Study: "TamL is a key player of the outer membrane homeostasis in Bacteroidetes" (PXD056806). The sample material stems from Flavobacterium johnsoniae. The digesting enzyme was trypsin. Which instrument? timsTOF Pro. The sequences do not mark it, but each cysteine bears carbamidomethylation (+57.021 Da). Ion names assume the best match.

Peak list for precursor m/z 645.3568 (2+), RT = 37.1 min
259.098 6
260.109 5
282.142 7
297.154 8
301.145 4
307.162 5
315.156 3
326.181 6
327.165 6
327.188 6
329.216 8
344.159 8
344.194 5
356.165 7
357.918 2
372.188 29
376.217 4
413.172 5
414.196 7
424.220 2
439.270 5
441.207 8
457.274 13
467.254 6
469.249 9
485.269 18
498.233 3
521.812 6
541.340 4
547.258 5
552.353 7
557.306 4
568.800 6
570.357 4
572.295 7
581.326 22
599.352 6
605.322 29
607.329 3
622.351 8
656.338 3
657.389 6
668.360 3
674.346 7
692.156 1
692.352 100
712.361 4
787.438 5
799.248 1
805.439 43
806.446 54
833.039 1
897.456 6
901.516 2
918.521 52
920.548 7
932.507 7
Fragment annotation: {"344.194": "a4", "372.188": "b4", "376.217": "y4", "457.274": "a5", "467.254": "b5-18", "485.269": "b5", "581.326": "b6-17", "605.322": "y7", "668.360": "b7-17", "674.346": "y8-18", "692.352": "y8", "805.439": "y9", "897.456": "b10-17", "918.521": "y10"}
Interpretation: GSNILISGTAGTAK (confidence 90%)
Elemental formula: C54H96N16O20 | Precursor error: +0.3 ppm | Share of listed intensity explained: 56% | Backbone bonds with an ion: 5 of 13 | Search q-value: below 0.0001 | Protein's organism: Flavobacterium johnsoniae | Measured neutral mass: 1288.699 Da | Residues the ladder does not order: G1-I4, G8-A10, G11-K14